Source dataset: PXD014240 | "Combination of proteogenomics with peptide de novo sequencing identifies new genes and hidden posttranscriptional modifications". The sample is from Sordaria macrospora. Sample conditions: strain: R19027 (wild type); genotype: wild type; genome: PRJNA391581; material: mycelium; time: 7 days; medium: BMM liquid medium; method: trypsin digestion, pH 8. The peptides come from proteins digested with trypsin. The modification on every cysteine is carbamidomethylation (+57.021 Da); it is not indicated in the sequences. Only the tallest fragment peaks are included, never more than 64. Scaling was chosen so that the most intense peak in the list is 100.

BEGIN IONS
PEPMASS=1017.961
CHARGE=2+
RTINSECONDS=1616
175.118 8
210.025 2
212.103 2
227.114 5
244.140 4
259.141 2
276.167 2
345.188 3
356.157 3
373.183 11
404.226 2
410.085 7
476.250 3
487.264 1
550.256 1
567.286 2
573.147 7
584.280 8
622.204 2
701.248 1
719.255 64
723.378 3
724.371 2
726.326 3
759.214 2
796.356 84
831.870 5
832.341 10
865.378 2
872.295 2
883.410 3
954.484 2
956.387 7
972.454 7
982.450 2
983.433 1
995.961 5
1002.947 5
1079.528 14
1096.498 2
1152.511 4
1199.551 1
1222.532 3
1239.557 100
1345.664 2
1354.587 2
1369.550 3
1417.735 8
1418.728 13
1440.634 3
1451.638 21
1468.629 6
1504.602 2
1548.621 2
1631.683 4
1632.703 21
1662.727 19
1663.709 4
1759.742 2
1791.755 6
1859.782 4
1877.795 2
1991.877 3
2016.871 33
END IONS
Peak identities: 175.118 (y1), 212.103 (internal PN), 227.114 (b2-NH3), 244.140 (b2), 259.141 (y2-NH3), 276.167 (y2), 345.188 (a3), 356.157 (b3-NH3), 373.183 (b3), 404.226 (y3), 550.256 (y4-NH3), 567.286 (y4), 584.280 (b5), 723.378 (y6), 726.326 (y12^2+), 796.356 (b7), 831.870 (y14^2+), 883.410 (y7), 956.387 (b8), 1079.528 (y9), 1152.511 (b10), 1222.532 (y10-NH3), 1239.557 (y10), 1354.587 (y11), 1369.550 (b12), 1440.634 (a13), 1451.638 (y12), 1468.629 (b13), 1631.683 (b14), 1662.727 (y14), 1759.742 (b15), 1791.755 (y15)
Candidate sequences: {"SREPNPDCPVCGVYQTR": "99%"}
Modified residues: only the fixed ones | Elemental formula: C83H131N27O29S2 | Theoretical neutral mass: 2033.9047 Da | Intensity explained: 60% | Protein match: Ubiquitin-activating enzyme E1-like (SMACR_07257, A0A8S8ZMW9) | Organism: Sordaria macrospora | Observed mass: 2033.907 Da | Residues whose order the peaks leave open: S1-R2, P4-N5, P9-V10